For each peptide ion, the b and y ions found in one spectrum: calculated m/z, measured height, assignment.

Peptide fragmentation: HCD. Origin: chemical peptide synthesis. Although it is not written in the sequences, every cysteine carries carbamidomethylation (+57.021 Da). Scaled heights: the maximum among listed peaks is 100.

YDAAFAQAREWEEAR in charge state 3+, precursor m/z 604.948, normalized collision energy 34
<pre>
* 175.119;17 (y1)
* 246.156;30 (y2)
* 279.098;55 (b2)
* 350.135;20 (b3)
* 375.199;7 (y3)
* 421.172;1 (b4)
* 488.236;1 (y7²⁺)
* 504.241;3 (y4)
* 523.754;5 (y8²⁺)
* 587.784;8 (y9²⁺)
* 623.302;35 (y10²⁺)
* 690.321;7 (y5)
* 696.836;65 (y11²⁺)
* 732.355;47 (y12²⁺)
* 767.873;100 (y13²⁺)
* 819.363;6 (y6)
* 825.387;53 (y14²⁺)
</pre>

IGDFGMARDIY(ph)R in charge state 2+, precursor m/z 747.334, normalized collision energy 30
<pre>
* 175.119;11 (y1)
* 286.140;6 (b3)
* 418.149;2 (y2)
* 437.203;3 (y6²⁺)
* 490.230;2 (b5)
* 502.723;3 (y7²⁺)
* 531.233;21 (y3)
* 604.768;100 (y9²⁺)
* 646.260;6 (y4)
* 662.281;12 (y10²⁺)
* 690.792;11 (y11²⁺)
* 848.408;2 (b8)
* 963.435;13 (b9)
* 1076.519;5 (b10)
* 1319.549;4 (b11)
</pre>

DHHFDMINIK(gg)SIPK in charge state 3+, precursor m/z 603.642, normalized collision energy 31
<pre>
* 147.113;26 (y1)
* 244.166;100 (y2)
* 253.093;29 (b2)
* 326.627;26 (b5²⁺)
* 357.250;6 (y3)
* 390.152;16 (b3)
* 392.148;18 (b6²⁺)
* 400.255;11 (y6²⁺)
* 444.282;22 (y4)
* 448.690;10 (b7²⁺)
* 457.277;13 (y7²⁺)
* 505.711;19 (b8²⁺)
* 537.220;14 (b4)
* 652.247;47 (b5)
* 686.420;61 (y5)
* 778.916;15 (y12²⁺)
* 783.288;89 (b6)
* 799.504;32 (y6)
* 896.372;28 (b7)
* 913.547;66 (y7)
* 1010.415;33 (b8)
* 1123.499;16 (b9)
</pre>

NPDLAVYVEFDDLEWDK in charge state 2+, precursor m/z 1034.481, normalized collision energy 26
<pre>
* 147.113;3 (y1)
* 212.103;26 (b2)
* 262.140;10 (y2)
* 327.130;17 (b3)
* 440.214;49 (b4)
* 448.219;19 (y3)
* 511.251;89 (b5)
* 577.262;14 (y4)
* 610.320;81 (b6)
* 690.346;3 (y5)
* 773.383;38 (b7)
* 805.373;5 (y6)
* 871.420;11 (y14²⁺)
* 872.451;20 (b8)
* 920.400;14 (y7)
* 977.459;16 (y16²⁺)
* 1001.494;11 (b9)
* 1067.468;30 (y8)
* 1196.511;51 (y9)
* 1295.579;64 (y10)
* 1458.642;100 (y11)
* 1557.711;41 (y12)
* 1628.748;27 (y13)
* 1741.832;4 (y14)
</pre>

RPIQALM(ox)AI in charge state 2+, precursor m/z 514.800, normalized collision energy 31
<pre>
* 132.102;27 (y1)
* 203.139;37 (y2)
* 248.156;5 (b4²⁺)
* 254.161;4 (b2)
* 283.674;19 (b5²⁺)
* 340.216;33 (b6²⁺)
* 350.174;12 (y3)
* 367.245;9 (b3)
* 413.734;38 (b7²⁺)
* 449.252;7 (b8²⁺)
* 463.258;2 (y4)
* 495.304;16 (b4)
* 566.341;72 (b5)
* 679.425;100 (b6)
* 826.460;69 (b7)
* 897.497;30 (b8)
</pre>

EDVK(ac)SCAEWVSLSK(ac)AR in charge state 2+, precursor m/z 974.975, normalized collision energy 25
<pre>
* 175.119;11 (y1)
* 245.077;4 (b2)
* 246.156;12 (y2)
* 344.145;4 (b3)
* 416.262;12 (y3)
* 503.294;47 (y4)
* 514.251;22 (b4)
* 601.283;4 (b5)
* 616.378;17 (y5)
* 703.410;100 (y6)
* 761.313;9 (b6)
* 802.478;55 (y7)
* 803.406;33 (y13²⁺)
* 832.351;11 (b7)
* 852.941;11 (y14²⁺)
* 961.393;23 (b8)
* 988.557;63 (y8)
* 1117.600;37 (y9)
* 1147.472;14 (b9)
* 1188.637;37 (y10)
* 1246.541;20 (b10)
* 1333.573;3 (b11)
* 1348.668;35 (y11)
* 1435.700;91 (y12)
* 1605.805;4 (y13)
</pre>

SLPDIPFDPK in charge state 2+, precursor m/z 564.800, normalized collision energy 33
<pre>
* 147.113;6 (y1)
* 201.123;11 (b2)
* 244.166;100 (y2)
* 298.176;6 (b3)
* 359.193;4 (y3)
* 413.203;1 (b4)
* 464.742;27 (y8²⁺)
* 506.261;2 (y4)
* 603.314;62 (y5)
* 716.398;18 (y6)
* 831.425;13 (y7)
* 928.477;28 (y8)
</pre>

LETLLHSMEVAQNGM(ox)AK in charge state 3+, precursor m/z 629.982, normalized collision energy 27
<pre>
* 147.113;2 (y1)
* 218.150;3 (y2)
* 243.134;43 (b2)
* 332.658;6 (y6²⁺)
* 344.182;6 (b3)
* 365.185;2 (y3)
* 368.176;10 (y7²⁺)
* 417.711;5 (y8²⁺)
* 422.207;12 (y4)
* 457.266;1 (b4)
* 463.244;2 (b8²⁺)
* 482.232;1 (y9²⁺)
* 527.766;18 (b9²⁺)
* 536.250;33 (y5)
* 577.300;8 (b10²⁺)
* 612.818;4 (b11²⁺)
* 659.798;16 (y12²⁺)
* 664.308;35 (y6)
* 707.409;2 (b6)
* 716.340;14 (y13²⁺)
* 735.345;45 (y7)
* 772.882;10 (y14²⁺)
* 794.441;4 (b7)
* 823.405;100 (y15²⁺)
* 834.414;13 (y8)
* 887.927;24 (y16²⁺)
* 925.481;6 (b8)
* 963.456;8 (y9)
* 1054.524;39 (b9)
* 1094.497;3 (y10)
* 1153.592;16 (b10)
* 1181.529;9 (y11)
* 1224.629;8 (b11)
* 1318.588;2 (y12)
</pre>

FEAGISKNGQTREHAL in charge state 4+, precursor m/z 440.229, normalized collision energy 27
<pre>
* 132.102;27 (y1)
* 203.139;12 (y2)
* 277.118;26 (b2)
* 348.155;2 (b3)
* 385.207;2 (y10³⁺)
* 405.177;3 (b4)
* 414.218;9 (y11³⁺)
* 451.913;6 (y12³⁺)
* 456.238;3 (y8²⁺)
* 470.920;23 (y13³⁺)
* 494.599;100 (y14³⁺)
* 513.260;13 (y9²⁺)
* 519.259;7 (b14³⁺)
* 537.613;32 (y15³⁺)
* 577.307;11 (y10²⁺)
* 620.823;34 (y11²⁺)
* 677.365;4 (y12²⁺)
* 705.876;19 (y13²⁺)
* 726.389;2 (y6)
* 741.395;3 (y14²⁺)
* 778.384;2 (b14²⁺)
</pre>

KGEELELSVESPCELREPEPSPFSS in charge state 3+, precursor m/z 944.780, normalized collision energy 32
<pre>
* 106.050;5 (y1)
* 186.124;1 (b2)
* 193.082;29 (y2)
* 315.166;7 (b3)
* 340.150;8 (y3)
* 437.203;100 (y4)
* 443.729;2 (b8²⁺)
* 444.209;10 (b4)
* 524.235;8 (y5)
* 557.293;16 (b5)
* 557.785;2 (b10²⁺)
* 601.301;2 (b11²⁺)
* 621.288;39 (y6)
* 623.309;2 (y11²⁺)
* 686.336;22 (b6)
* 750.330;2 (y7)
* 799.420;27 (b7)
* 816.372;6 (y14²⁺)
* 847.383;9 (y8)
* 886.452;20 (b8)
* 928.957;12 (b16²⁺)
* 976.426;3 (y9)
* 985.520;19 (b9)
* 993.478;21 (b17²⁺)
* 1042.004;4 (b18²⁺)
* 1106.526;48 (b19²⁺)
* 1114.563;18 (b10)
* 1132.527;10 (y10)
* 1155.052;2 (b20²⁺)
* 1198.568;27 (b21²⁺)
* 1201.595;14 (b11)
* 1245.611;4 (y11)
* 1320.629;3 (b23²⁺)
* 1374.654;1 (y12)
</pre>

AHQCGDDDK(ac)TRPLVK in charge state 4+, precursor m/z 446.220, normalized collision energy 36
<pre>
* 147.113;59 (y1)
* 169.085;2 (b3²⁺)
* 209.103;100 (b2)
* 246.181;27 (y2)
* 249.100;2 (b4²⁺)
* 277.611;1 (b5²⁺)
* 306.713;2 (y5²⁺)
* 337.162;47 (b3)
* 357.237;20 (y6²⁺)
* 359.265;3 (y3)
* 442.290;18 (y7²⁺)
* 456.318;21 (y4)
* 497.193;7 (b4)
* 499.803;19 (y8²⁺)
* 554.214;14 (b5)
* 557.317;24 (y9²⁺)
* 612.419;13 (y5)
* 614.830;10 (y10²⁺)
* 643.341;2 (y11²⁺)
* 669.241;6 (b6)
* 713.467;30 (y6)
* 883.572;9 (y7)
* 998.599;2 (y8)
</pre>

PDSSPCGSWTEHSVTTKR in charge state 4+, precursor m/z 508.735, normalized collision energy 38
<pre>
* 175.119;84 (y1)
* 213.087;42 (b2)
* 300.119;23 (b3)
* 303.214;7 (y2)
* 387.151;95 (b4)
* 404.262;11 (y3)
* 414.738;40 (y7²⁺)
* 479.259;12 (y8²⁺)
* 484.204;19 (b5)
* 505.309;37 (y4)
* 529.783;38 (y9²⁺)
* 549.263;8 (y14³⁺)
* 604.378;27 (y5)
* 607.285;7 (y16³⁺)
* 622.823;20 (y10²⁺)
* 666.339;16 (y11²⁺)
* 691.410;100 (y6)
* 694.849;37 (y12²⁺)
* 774.865;6 (y13²⁺)
* 823.391;6 (y14²⁺)
* 828.469;59 (y7)
* 957.511;27 (y8)
* 1058.559;22 (y9)
</pre>